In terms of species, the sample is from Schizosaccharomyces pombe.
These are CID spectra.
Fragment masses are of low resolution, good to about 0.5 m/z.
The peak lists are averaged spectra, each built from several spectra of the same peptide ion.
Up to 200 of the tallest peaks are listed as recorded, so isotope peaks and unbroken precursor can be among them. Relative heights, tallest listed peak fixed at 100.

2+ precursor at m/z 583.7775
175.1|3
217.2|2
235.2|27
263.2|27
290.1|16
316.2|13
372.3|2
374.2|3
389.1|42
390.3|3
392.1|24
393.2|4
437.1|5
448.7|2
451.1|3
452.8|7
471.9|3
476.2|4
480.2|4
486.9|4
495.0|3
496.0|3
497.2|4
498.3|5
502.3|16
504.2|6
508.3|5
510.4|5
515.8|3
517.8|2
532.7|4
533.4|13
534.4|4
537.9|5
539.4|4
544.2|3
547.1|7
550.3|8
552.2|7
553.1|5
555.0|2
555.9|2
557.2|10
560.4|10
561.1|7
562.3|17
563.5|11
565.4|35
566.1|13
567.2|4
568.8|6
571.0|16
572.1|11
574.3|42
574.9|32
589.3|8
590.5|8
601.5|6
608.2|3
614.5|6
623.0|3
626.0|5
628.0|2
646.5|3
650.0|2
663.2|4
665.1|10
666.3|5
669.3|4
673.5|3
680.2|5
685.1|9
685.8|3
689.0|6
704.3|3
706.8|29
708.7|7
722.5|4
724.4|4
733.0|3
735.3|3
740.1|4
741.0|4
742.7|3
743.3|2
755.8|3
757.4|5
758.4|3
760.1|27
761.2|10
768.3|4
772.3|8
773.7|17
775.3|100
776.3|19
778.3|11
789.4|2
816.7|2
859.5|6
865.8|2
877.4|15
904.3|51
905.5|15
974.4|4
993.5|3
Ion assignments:
- y(6), 775.3
- y(7), 904.3
- y(3), 389.1
- precursor-H2O++, 574.3
- b(2), 263.2
- a(2), 235.2
- b(3), 392.1
- y(6) isotope, 776.3
- y(4), 502.3
- y(2), 290.1
- b(7), 877.4
- b(6), 778.3
- b(5), 665.1
- y(5), 589.3
- y(6)-H2O, 757.4
- b(3) isotope, 393.2
- b(8)-H2O, 974.4
- y(1), 175.1
- y(3) isotope, 390.3
Sequence: DFEWSIVDR
How sure: almost certain, 99%
PTMs: none | Explained intensity: 43% | Cleavages seen: 7 of 8 | Protein: Ferrochelatase, mitochondrial (hem15, O59786) | Protein's organism: Schizosaccharomyces pombe | Order not fixed by the main ion series: D1-F2